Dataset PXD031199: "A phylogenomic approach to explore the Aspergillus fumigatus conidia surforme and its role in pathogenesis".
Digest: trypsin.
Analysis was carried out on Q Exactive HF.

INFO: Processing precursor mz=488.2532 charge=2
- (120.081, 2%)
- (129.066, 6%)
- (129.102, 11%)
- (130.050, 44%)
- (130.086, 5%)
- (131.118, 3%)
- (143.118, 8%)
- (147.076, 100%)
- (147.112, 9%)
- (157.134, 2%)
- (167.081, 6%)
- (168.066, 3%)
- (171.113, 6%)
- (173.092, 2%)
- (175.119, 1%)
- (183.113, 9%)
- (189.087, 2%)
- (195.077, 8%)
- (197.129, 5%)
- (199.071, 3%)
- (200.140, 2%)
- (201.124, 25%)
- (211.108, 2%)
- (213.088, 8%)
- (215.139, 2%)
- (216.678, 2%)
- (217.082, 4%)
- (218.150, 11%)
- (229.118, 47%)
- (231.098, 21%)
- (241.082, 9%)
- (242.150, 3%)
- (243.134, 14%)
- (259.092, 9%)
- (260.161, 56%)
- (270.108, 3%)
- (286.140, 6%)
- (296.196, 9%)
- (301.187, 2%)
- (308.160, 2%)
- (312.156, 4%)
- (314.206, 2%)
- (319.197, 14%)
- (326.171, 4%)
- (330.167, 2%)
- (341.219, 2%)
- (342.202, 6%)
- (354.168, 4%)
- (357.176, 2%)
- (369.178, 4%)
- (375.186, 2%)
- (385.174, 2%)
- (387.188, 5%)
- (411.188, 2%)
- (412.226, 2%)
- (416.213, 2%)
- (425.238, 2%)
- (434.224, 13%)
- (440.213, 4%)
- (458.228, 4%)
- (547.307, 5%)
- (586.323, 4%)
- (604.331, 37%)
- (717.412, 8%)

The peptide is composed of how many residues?
Its length is 9 residues.

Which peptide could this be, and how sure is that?
EEIGLDTAK
Estimated confidence: secure, 99%
Other possibilities: none

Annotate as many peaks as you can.
y1: 147.11
y2: 218.15
y3: 319.20
y4: 434.22
y5: 547.31
y6: 604.33
y7: 717.41
b2: 259.09
y1-H2O: 129.10
y1-NH3: 130.09
y2-H2O: 200.14
y2-NH3: 201.12
y3-H2O: 301.19
y4-H2O: 416.21
y6-H2O: 586.32
b2-H2O: 241.08
b3-H2O: 354.17
b4-H2O: 411.19
a2: 231.10
GLD internal: 286.14
LDT-H2O internal: 312.16
LDT internal: 330.17
GLDT internal: 387.19

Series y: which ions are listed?
y1, y2, y3, y4, y5, y6 and y7.

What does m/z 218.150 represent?
The identity of the m/z 218.150 peak is y2: the last 2 residues (AK), charge 1+.

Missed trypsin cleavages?
None present.